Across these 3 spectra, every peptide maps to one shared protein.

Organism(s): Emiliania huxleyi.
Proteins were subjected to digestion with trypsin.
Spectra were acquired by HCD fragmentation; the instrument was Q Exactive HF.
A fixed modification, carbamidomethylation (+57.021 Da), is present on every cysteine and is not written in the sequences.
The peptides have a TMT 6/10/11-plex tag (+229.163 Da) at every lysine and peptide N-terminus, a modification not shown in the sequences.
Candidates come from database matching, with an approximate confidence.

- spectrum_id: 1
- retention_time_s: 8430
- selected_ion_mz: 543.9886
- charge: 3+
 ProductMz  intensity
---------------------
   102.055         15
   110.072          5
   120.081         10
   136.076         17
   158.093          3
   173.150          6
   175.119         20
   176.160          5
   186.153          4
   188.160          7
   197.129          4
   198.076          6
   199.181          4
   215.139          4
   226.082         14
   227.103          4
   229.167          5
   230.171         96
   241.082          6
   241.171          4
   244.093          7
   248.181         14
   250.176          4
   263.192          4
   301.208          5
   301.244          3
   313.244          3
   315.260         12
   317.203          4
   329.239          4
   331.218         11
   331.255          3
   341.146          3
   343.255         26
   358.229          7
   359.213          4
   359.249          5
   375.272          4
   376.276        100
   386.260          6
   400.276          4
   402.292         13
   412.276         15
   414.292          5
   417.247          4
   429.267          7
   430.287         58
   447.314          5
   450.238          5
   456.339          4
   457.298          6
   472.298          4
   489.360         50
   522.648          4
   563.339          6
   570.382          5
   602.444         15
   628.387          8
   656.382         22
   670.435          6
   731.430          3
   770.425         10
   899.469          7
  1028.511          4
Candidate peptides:
1. LSPENEELLK (99%)
Marked peaks: immonium E (102.055); int EN-H2O (226.082); int PE (227.103); whole tag (230.171); int EN (244.093); a1 (315.260); int PEN (341.146); b1 (343.255); y1-NH3 (359.249); y1 (376.276); a2 (402.292); b2-H2O (412.276); b2 (430.287); y2 (489.360); y3 (602.444); a4 (628.387); b4 (656.382); b5 (770.425); b6 (899.469); b7 (1028.511)

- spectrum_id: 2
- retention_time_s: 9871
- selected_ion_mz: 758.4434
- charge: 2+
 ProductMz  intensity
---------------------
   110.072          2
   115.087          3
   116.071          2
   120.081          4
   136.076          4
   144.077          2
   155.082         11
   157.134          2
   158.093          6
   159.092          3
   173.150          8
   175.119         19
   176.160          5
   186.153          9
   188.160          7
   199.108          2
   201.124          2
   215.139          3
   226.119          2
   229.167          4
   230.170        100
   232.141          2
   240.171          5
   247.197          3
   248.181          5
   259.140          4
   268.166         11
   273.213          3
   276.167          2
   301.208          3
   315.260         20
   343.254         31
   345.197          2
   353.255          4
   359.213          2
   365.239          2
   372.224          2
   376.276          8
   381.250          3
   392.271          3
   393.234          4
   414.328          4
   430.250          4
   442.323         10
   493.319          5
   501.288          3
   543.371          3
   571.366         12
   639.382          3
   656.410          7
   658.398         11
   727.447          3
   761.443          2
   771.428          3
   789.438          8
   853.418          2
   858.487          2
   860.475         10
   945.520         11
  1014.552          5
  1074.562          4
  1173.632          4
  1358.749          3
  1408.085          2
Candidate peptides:
1. LVESMAPGIITR (99%)
Marked peaks: int PG (155.082); y1-NH3 (158.093); y1 (175.119); int IT (215.139); int APG (226.119); whole tag (230.170); y2-NH3 (259.140); int PGI (268.166); y2 (276.167); a1 (315.260); b1 (343.254); y3-NH3 (372.224); int PGII (381.250); a2 (414.328); b2 (442.323); a3 (543.371); b3 (571.366); y6-NH3 (639.382); y6 (656.410); b4 (658.398); y7 (727.447); a5 (761.443); b5-H2O (771.428); b5 (789.438); y8 (858.487); b6 (860.475); y9 (945.520); b8 (1014.552); y10 (1074.562); y11 (1173.632)

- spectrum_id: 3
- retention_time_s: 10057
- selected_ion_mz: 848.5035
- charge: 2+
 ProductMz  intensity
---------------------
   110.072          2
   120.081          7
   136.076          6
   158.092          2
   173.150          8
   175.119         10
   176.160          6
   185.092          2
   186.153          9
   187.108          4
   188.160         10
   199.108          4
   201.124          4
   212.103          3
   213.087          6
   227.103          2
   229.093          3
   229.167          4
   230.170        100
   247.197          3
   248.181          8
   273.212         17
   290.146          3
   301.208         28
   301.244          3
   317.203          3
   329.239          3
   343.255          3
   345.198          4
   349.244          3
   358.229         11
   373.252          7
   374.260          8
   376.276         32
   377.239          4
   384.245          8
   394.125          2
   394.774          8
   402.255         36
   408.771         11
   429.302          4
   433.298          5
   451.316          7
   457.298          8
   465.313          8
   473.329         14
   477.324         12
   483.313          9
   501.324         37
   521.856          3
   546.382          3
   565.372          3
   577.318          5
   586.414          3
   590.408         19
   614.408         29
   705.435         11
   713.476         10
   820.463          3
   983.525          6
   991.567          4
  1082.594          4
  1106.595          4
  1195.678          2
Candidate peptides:
1. ATVIVYDDLTK (99%)
Marked peaks: immonium Y (136.076); int TV (201.124); whole tag (230.170); a1 (273.212); b1 (301.208); a2 (374.260); y1 (376.276); b2-H2O (384.245); int YDD (394.125); b2 (402.255); a3 (473.329); y2 (477.324); b3-H2O (483.313); b3 (501.324); a4 (586.414); y3 (590.408); b4 (614.408); y4 (705.435); b5 (713.476); y5 (820.463); y6 (983.525); b7 (991.567); y7 (1082.594); b8 (1106.595); y8 (1195.678)

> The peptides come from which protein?
ATP synthase subunit alpha, chloroplastic (atpA, Q4G397).

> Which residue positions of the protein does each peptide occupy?
LVESMAPGIITR (129-140), ATVIVYDDLTK (256-266), LSPENEELLK (482-491).

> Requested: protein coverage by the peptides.
They cover 33 of 499 residues (7%).